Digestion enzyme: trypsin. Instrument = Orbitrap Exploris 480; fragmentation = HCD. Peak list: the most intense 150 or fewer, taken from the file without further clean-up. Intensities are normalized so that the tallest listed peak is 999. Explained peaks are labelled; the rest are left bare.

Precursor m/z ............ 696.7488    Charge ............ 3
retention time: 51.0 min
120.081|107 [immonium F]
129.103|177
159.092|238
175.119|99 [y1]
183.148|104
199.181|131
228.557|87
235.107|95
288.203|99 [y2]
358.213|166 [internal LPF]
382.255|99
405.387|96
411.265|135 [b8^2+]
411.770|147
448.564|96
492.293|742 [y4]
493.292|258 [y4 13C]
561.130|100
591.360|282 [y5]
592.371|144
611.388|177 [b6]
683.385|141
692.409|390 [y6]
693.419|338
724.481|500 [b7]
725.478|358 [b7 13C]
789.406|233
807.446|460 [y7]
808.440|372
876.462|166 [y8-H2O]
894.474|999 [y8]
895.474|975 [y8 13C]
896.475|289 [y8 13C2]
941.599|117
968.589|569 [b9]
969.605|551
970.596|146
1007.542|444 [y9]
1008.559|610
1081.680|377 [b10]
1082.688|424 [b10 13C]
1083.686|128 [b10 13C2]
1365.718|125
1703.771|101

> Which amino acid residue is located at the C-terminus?
R (arginine).

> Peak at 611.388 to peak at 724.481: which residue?
The gap comes to 113.093. The residue that fits is leucine or isoleucine (L/I), residue mass 113.084.

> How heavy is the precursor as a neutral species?
It is 2087.225 Da, since (m/z − 1.00728) × 3 gives that value.

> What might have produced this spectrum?
1. KVVLGNLPFLLSDTVGFIR	confident, 99%

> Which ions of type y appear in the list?
y1, y2, y4, y5, y6, y7, y8 and y9.